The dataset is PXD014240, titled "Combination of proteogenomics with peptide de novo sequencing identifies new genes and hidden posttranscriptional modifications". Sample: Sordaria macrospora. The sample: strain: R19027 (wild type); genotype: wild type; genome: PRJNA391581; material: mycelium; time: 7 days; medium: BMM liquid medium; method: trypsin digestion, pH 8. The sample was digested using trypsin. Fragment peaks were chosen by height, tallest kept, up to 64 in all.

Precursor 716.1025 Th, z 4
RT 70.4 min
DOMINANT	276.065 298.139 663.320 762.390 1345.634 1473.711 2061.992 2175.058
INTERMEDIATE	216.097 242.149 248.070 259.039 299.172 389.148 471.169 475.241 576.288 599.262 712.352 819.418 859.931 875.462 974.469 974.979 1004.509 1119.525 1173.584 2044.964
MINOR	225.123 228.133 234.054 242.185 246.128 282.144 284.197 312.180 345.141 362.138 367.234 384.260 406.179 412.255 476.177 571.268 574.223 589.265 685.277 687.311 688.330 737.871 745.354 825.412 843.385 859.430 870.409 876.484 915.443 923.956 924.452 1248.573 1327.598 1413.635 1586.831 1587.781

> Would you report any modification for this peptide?
Reportable modification: yes; carbamidomethylation on C2.

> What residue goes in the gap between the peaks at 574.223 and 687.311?
The peaks are 113.088 apart, matching leucine or isoleucine (L/I) with residue mass 113.084.

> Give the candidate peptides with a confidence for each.
DC(+57.02)IQGLINTEMIKPEDEIVSTYHR
Match confidence: very high, 99%

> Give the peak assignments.
216.097	int(NT)
228.133	int(IN)
242.149	int(IQ)
242.185	int(IK)
248.070	a2
276.065	b2
284.197	int(GLI)
299.172	int(IQG)
312.180	y2
345.141	int(NTE)
362.138	int(TEM)
389.148	b3
412.255	int(IQGL)
471.169	int(PEDE)
475.241	y3
476.177	int(NTEM)
574.223	b5
576.288	y4
663.320	y5
687.311	b6
745.354	y6-NH3
762.390	y6
859.430	y14^2+
875.462	y7
915.443	y15-NH3^2+
923.956	y15^2+
974.469	y16^2+
1004.509	y8
1119.525	y9
1248.573	y10
1345.634	y11
1473.711	y12
1586.831	y13
2044.964	y17-NH3
2061.992	y17
2175.058	y18

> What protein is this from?
Amine oxidase domain-containing protein (SMACR_02507, A0A8S8ZV60), residues 388 to 411.